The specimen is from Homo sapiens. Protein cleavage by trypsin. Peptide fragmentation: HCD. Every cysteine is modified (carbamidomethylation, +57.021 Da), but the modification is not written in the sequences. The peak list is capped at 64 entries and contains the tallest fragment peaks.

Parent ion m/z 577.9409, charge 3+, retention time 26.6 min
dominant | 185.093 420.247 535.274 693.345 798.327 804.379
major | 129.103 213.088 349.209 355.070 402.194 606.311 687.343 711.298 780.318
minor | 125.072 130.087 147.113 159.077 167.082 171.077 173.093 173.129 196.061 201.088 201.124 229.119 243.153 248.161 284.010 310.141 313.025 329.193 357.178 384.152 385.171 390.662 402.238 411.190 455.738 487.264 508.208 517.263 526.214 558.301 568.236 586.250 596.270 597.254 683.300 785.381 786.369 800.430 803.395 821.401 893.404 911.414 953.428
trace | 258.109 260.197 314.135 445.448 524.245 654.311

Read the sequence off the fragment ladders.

Precursor: m/z 577.9409; charge: 3+; neutral mass: 1730.801 Da.

For the y series, read from the C-terminus and start from water plus a proton (19.018):
y1 147.113: +128.095 = K
y2 248.161: +101.048 = T
y3 349.209: +101.048 = T
y4 420.247: +71.038 = A
y5 535.274: +115.027 = tentatively D
y6 606.311: +71.037 = A
y7 693.345: +87.034 = S
y8 821.401: +128.056 = Q
The last y ion falls 910.41 short of MH+, which corresponds to a gap, left open

From the N-terminus, the b series, with one proton (1.007) as its origin:
b2 213.088: +212.081 = a gap that could be D + P
b3 310.141: +97.053 = P
b5 526.214: +216.073 = a gap that could be D + T, or E + S
b6 597.254: +71.040 = A
b7 711.298: +114.044 = N
b8 798.327: +87.029 = S
b9 911.414: +113.087 = L/I

Result: [gap 212.081]P[gap 216.073]ANSLQSA[gap 115.027]ATTK, incomplete where a mass is shown. L = Leu or Ile.

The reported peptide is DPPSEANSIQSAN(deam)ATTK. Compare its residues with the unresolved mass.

- DP: calculated 212.080, observed 212.081
- SE: calculated 216.075, observed 216.073
- N(deam): calculated 115.027, observed 115.027
Whole peptide: calculated 1730.796 Da, measured 1730.801.

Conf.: near certain
Matched peaks:
y1-H2O	129.103
y1-NH3	130.087
y1	147.113
int SA	159.077
int AT	173.093
int SI-CO	173.129
a2	185.093
int EA	201.088
int SI	201.124
b2	213.088
y2	248.161
int AN(deam)A	258.109
b3	310.141
int PSE	314.135
y3	349.209
int PSEA	385.171
y4-H2O	402.238
int PPSE	411.190
y4	420.247
b5-H2O	508.208
y5-H2O	517.263
b5	526.214
y5	535.274
int PSEANS	586.250
int PPSEAN	596.270
b6	597.254
y6	606.311
a7	683.300
y7	693.345
b7	711.298
b8-H2O	780.318
b8	798.327
y8-H2O	803.395
y8-NH3	804.379
y8	821.401
b9-H2O	893.404
b9	911.414